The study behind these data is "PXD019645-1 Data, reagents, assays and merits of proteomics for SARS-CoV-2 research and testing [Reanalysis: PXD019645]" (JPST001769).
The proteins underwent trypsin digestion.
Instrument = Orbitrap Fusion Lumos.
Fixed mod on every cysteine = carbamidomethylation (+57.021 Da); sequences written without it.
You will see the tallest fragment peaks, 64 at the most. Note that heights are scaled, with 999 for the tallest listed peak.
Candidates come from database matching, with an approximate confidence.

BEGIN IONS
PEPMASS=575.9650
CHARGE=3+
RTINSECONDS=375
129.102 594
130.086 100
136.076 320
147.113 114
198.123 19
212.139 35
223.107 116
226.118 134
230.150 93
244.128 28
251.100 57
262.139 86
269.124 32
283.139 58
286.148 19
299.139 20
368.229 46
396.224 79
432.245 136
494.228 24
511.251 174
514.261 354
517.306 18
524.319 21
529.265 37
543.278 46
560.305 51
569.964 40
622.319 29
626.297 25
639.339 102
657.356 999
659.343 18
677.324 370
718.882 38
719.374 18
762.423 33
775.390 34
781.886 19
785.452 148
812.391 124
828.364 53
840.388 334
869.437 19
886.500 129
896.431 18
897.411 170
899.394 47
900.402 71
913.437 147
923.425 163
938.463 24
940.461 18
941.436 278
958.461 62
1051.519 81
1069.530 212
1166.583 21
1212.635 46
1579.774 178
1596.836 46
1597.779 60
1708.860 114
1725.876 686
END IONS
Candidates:
1. ERLDYYTKPQGLDK (prob. 0.99)
Monoisotopic mass: 1724.8733 Da
Precursor error: -0.1 ppm
Explained intensity: 84%
Backbone bonds with an ion: 11 of 13
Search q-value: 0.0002
Residues whose order the peaks leave open: L3-D4, G11-L12
Annotation: y1 147.113 | y2 262.139 | y4 432.245 | y5 560.305 | y6 657.356 | y7 785.452 | y8 886.500 | y10 1212.635 | y13 1596.836 | b2 286.148 | b4 514.261 | b5 677.324 | b6 840.388 | b7 941.436 | b8 1069.530 | b9 1166.583 | b13 1579.774 | y1-H2O 129.102 | y1-NH3 130.086 | y2-H2O 244.128 | y5-NH3 543.278 | y6-H2O 639.339 | b2-NH3 269.124 | b7-H2O 923.425 | b8-H2O 1051.519 | a6 812.391 | a7 913.437 | p-H2O^3+ 569.964 | p 1725.876 | internal-PQ-CO 198.123 | internal-TK-H2O 212.139 | internal-PQ 226.118 | internal-TK 230.150 | internal-PQG 283.139 | internal-PQGL 396.224 | internal-PQGLD 511.251 | imm(Y) 136.076